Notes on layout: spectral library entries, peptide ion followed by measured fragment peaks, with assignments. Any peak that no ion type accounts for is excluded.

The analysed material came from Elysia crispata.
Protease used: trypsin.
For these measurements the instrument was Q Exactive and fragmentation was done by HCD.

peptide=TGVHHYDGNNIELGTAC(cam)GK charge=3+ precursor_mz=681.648
m/z 147.112 intensité 36 y1, m/z 159.078 intensité 19 b2
m/z 204.134 intensité 44 y2, m/z 364.164 intensité 64 y3
m/z 548.237 intensité 33 b10 2+, m/z 593.271 intensité 100 y6
m/z 706.361 intensité 85 y7, m/z 835.403 intensité 78 y8
m/z 981.430 intensité 61 b9
Probability correct: 0.99

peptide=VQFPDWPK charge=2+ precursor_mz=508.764
m/z 72.082 intensité 100 imm(V), m/z 84.045 intensité 14 imm(Q-NH3)
m/z 84.081 intensité 30 imm(K-NH3), m/z 101.071 intensité 12 imm(Q)
m/z 120.081 intensité 31 imm(F), m/z 129.102 intensité 32 y1-H2O
m/z 130.086 intensité 16 y1-NH3, m/z 147.113 intensité 35 y1
m/z 159.092 intensité 20 imm(W), m/z 200.139 intensité 5 a2
m/z 211.107 intensité 15 b2-NH3, m/z 226.156 intensité 6 y2-H2O
m/z 228.134 intensité 32 b2, m/z 244.166 intensité 30 y2
m/z 360.153 intensité 7 int(FPD), m/z 399.165 intensité 7 int(PDW)
m/z 430.244 intensité 14 y3, m/z 546.236 intensité 5 int(FPDW)
m/z 642.324 intensité 18 y5, m/z 789.388 intensité 8 y6
Probability correct: 0.99

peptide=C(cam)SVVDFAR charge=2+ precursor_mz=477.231
m/z 72.082 intensité 100 imm(V), m/z 88.040 intensité 8 imm(D)
m/z 112.088 intensité 5 imm(R-NH3), m/z 120.081 intensité 37 imm(F)
m/z 133.043 intensité 25 a1, m/z 175.119 intensité 27 y1
m/z 220.075 intensité 15 a2, m/z 230.060 intensité 9 b2-H2O
m/z 248.070 intensité 12 b2, m/z 329.127 intensité 13 b3-H2O
m/z 393.224 intensité 15 y3, m/z 508.250 intensité 11 y4
m/z 607.319 intensité 16 y5, m/z 706.385 intensité 9 y6
Probability correct: 0.99

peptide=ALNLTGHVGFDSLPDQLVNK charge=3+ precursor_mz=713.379
m/z 147.113 intensité 16 y1, m/z 157.133 intensité 39 a2
m/z 185.129 intensité 16 b2, m/z 261.156 intensité 20 y2
m/z 299.171 intensité 20 b3, m/z 341.145 intensité 50 int(PDQ)
m/z 360.227 intensité 12 y3, m/z 454.232 intensité 36 int(LPDQ)
m/z 553.298 intensité 19 b6-NH3, m/z 601.367 intensité 11 y5
m/z 806.456 intensité 14 b8, m/z 813.447 intensité 100 y7
m/z 1013.567 intensité 11 y9, m/z 1194.581 intensité 17 b12-H2O
m/z 1212.603 intensité 29 b12
Probability correct: 0.98

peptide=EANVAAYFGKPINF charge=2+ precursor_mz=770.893
m/z 120.081 intensité 67 imm(F), m/z 136.076 intensité 100 imm(Y)
m/z 173.093 intensité 23 a2, m/z 183.077 intensité 31 b2-H2O
m/z 201.088 intensité 13 b2, m/z 263.104 intensité 11 y2-NH3
m/z 280.129 intensité 18 y2, m/z 285.154 intensité 17 int(ANV)
m/z 297.120 intensité 47 b3-H2O, m/z 315.129 intensité 47 b3
m/z 325.188 intensité 13 int(PIN), m/z 333.193 intensité 20 int(FGK)
m/z 396.187 intensité 10 b4-H2O, m/z 490.265 intensité 26 y4
m/z 496.256 intensité 12 int(YFGK), m/z 675.378 intensité 13 y6
m/z 822.461 intensité 19 y7, m/z 985.505 intensité 16 y8
Probability correct: 0.99

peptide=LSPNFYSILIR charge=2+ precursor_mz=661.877
m/z 120.081 intensité 38 imm(F), m/z 136.076 intensité 31 imm(Y)
m/z 173.129 intensité 26 a2, m/z 175.119 intensité 50 y1
m/z 201.124 intensité 12 b2, m/z 288.204 intensité 11 y2
m/z 359.172 intensité 27 int(PNF), m/z 401.288 intensité 24 y3
m/z 514.370 intensité 18 y4, m/z 561.821 intensité 8 y9 2+
m/z 601.405 intensité 100 y5, m/z 764.469 intensité 83 y6
m/z 911.536 intensité 81 y7, m/z 1025.579 intensité 52 y8
m/z 1122.628 intensité 18 y9
Probability correct: 0.99